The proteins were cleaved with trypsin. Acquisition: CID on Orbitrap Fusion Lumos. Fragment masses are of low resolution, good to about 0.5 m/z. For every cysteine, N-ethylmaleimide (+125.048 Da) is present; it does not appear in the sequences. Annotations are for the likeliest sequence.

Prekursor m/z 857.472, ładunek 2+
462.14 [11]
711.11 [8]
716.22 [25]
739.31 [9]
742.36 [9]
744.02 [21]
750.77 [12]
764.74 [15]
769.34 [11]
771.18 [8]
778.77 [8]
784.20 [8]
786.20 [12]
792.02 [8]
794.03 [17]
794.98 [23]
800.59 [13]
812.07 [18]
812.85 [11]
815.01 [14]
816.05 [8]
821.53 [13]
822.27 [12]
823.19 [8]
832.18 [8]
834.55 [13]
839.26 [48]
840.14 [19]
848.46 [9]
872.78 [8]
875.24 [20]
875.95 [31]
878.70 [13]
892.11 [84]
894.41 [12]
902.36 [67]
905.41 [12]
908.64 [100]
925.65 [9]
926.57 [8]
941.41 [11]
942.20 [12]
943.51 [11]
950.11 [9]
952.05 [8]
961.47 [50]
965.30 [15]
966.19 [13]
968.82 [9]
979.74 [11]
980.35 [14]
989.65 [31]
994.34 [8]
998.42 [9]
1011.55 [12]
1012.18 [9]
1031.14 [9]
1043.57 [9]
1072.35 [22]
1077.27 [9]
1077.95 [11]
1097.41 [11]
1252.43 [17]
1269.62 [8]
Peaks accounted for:
  716.22 y6
  902.36 y8 +SV
  1072.35 y10 +GI
  812.07 b8
  998.42 b10 +SV
  980.35 b10-H2O
  848.46 precursor-H2O(2+)
Plausible peptides: {"NIAETLGISVDQVNIK": "90%"}
Modifications: none
Molecular formula: C74H128N20O26
Matched intensity: 15%
Measured neutral mass: 1712.929 Da
Residues the ladder does not order: N1-L6, G7-I8, S9-V10, D11-K16